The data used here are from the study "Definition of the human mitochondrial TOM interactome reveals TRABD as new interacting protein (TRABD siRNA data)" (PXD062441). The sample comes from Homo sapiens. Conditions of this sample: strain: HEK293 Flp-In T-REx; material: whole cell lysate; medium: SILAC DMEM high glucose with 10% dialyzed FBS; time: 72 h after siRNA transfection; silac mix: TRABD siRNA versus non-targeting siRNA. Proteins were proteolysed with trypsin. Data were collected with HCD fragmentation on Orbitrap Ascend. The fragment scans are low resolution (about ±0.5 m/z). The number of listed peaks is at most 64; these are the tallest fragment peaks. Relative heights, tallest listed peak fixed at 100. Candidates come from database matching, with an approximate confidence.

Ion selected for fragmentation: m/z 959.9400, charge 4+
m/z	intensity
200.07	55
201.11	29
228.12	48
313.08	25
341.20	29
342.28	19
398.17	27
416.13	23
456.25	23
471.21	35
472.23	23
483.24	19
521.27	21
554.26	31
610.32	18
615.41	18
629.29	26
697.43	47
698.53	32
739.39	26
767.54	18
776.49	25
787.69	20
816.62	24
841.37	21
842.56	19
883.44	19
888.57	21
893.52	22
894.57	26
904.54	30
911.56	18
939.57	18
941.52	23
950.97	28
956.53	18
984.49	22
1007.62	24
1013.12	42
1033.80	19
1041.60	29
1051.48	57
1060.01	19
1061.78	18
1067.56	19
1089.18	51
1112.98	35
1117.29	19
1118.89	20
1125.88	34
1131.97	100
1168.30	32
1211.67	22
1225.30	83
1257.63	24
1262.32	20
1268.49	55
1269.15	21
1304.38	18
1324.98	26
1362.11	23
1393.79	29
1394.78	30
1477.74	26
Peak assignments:
m/z 200.07: y3 2+
m/z 629.29: y5
m/z 776.49: y6
m/z 904.54: y7
m/z 1041.60: y8
m/z 521.27: y8 2+
m/z 1257.63: y10
m/z 1477.74: y12
m/z 739.39: y12 2+
m/z 1168.30: y19 2+
m/z 1362.11: y22 2+
m/z 1013.12: y25 3+
m/z 1051.48: y26 3+
m/z 1089.18: y27 3+
m/z 1112.98: y28 3+
m/z 1131.97: y29 3+
m/z 950.97: b18 2+
m/z 313.08: b4-H2O
m/z 483.24: b6-H2O
m/z 554.26: b7-H2O
m/z 984.49: b11-NH3 or y24 3+
m/z 1211.67: y20 2+ or b13-H2O
Likeliest peptide: EGSGIGAIDSNLDWSHNFTNMLGYTDHQFTELTR(+10)
Posterior probability: 0.99
Modified residues: a heavy SILAC label on R34; Chemical formula: C160[13C]6H244N42[15N]4O57S; Error: -2.7 ppm; Bond coverage: 15 of 33; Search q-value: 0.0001; Source protein: Citrate synthase, mitochondrial (CS, O75390); Measured neutral mass: 3835.731 Da; Order taken from the database: E1-I5, S10-L12, D13-S15, H16-F18, T19-L22, G23-Y24, T25-D26, T30-E31, L32-R34